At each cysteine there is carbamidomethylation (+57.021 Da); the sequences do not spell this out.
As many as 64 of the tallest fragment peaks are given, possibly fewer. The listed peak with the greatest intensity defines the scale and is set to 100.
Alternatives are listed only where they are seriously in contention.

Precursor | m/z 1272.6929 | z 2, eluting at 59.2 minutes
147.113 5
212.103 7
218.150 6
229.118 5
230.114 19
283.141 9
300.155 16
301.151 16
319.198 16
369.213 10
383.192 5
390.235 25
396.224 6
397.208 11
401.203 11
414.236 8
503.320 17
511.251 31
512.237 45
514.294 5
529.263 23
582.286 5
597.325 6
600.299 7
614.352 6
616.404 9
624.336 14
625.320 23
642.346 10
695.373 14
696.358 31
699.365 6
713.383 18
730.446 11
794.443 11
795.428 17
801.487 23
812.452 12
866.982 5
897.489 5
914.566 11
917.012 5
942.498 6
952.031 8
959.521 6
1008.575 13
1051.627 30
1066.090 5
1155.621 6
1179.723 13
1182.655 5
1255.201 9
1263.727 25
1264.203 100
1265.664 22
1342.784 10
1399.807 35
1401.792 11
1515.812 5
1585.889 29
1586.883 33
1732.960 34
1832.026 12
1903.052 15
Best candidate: QTALDIAVFWGYKHIANLLATAK (highly likely)
Mods: none; Elemental formula: C120H186N30O31; Matched intensity: 76%; Backbone bonds with an ion: 21 of 22; Organism: Homo sapiens; Residues whose order the peaks leave open: Q1-T2
Explained peaks:
512.237	b5-NH3
1399.807	y13
1732.960	y15
1586.883	y14 13C
511.251	b5-H2O
696.358	b7-NH3
1051.627	y10
1585.889	y14
390.235	y4
625.320	b6-NH3
529.263	b5
801.487	y8
230.114	b2
713.383	b7
503.320	y5
795.428	b8-NH3
319.198	y3
301.151	b3
300.155	int. ALD
1903.052	y17
624.336	b6-H2O
695.373	b7-H2O
1008.575	y18^2+
1179.723	y11
1832.026	y16
812.452	b8
401.203	int. TALD
794.443	b8-H2O
397.208	b4-NH3
914.566	y9
730.446	y7
1342.784	y12
642.346	b6
283.141	b3-H2O
616.404	y6
952.031	y17^2+
414.236	b4
212.103	b2-H2O
942.498	b9-NH3
1155.621	b21-NH3^2+
614.352	a6
396.224	b4-H2O
959.521	b9
218.150	y2
229.118	int. LD
147.113	y1
866.982	y15^2+
1066.090	y19^2+

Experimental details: Sample organism: Homo sapiens. For digestion, trypsin was used. Fragmentation was done with HCD.